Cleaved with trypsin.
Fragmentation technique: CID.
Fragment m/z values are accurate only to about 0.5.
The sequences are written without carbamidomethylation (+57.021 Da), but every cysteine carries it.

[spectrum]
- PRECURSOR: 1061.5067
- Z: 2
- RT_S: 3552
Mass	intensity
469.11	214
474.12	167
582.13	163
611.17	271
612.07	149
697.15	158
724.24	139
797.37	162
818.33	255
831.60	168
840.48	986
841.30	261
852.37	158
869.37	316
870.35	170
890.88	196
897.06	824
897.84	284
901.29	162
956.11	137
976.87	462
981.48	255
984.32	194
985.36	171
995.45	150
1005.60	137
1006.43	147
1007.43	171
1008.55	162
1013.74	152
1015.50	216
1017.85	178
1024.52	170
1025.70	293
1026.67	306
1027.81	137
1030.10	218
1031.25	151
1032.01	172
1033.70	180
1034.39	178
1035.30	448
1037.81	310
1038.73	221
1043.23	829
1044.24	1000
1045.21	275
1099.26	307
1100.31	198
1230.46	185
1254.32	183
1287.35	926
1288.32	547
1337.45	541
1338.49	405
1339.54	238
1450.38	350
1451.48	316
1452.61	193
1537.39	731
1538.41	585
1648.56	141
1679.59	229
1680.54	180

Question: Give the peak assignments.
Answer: 474.12 [y4], 611.17 [y5 +H], 724.24 [y6 +I], 852.37 [y7 +Q], 981.48 [y8 +E], 1337.45 [y11 +PQM], 1679.59 [y14 +PMN], 840.48 [y14 2+], 897.06 [y15 2+ +L], 1648.56 [b14], 1338.49 [y11 M+1], 1680.54 [y14 M+1]

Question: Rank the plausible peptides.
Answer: (+42.01)-ATDLPMNPQMEQIHGEIR
Conf.: almost certain, 99%

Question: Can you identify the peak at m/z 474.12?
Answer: m/z 474.12 is due to y4, that is, the last 4 residues (GEIR), charge 1+.

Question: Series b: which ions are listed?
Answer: b14.

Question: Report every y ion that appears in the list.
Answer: y4, y5, y6, y7, y8, y11, y14 and y15.